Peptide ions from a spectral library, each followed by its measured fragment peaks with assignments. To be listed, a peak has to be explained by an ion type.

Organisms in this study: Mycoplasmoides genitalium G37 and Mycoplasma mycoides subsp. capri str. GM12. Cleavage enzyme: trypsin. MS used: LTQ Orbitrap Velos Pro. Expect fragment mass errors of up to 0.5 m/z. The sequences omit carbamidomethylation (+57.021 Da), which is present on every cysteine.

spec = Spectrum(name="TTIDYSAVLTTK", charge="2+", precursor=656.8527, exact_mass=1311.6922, data={248.19: (4, "y2+"), 298.25: (15, "b3-H2O+"), 349.18: (20, "y3+"), 431.23: (8, "b4+"), 462.32: (26, "y4+"), 499.42: (13, "y9++"), 555.84: (17, "y10++"), 561.32: (19, "y5+"), 566.46: (6, "a5+"), 576.33: (13, "b5-H2O+"), 594.43: (11, "b5+"), 632.51: (27, "y6+"), 701.58: (5, "y7-H2O+"), 719.52: (54, "y7+"), 720.55: (15, "y7+ iso1"), 734.50: (7, "b7-H2O+"), 752.57: (4, "b7+"), 833.59: (16, "b8-H2O+"), 834.66: (10, "b8-H2O+ iso1"), 851.49: (14, "b8+"), 852.55: (4, "b8+ iso1"), 882.60: (32, "y8+"), 883.71: (10, "y8+ iso1"), 964.63: (24, "b9+"), 997.66: (87, "y9+"), 998.70: (33, "y9+ iso1"), 1047.71: (9, "b10-H2O+"), 1065.75: (7, "b10+"), 1110.76: (100, "y10+"), 1111.78: (50, "y10+ iso1"), 1148.76: (4, "b11-H2O+")})
How sure: almost certain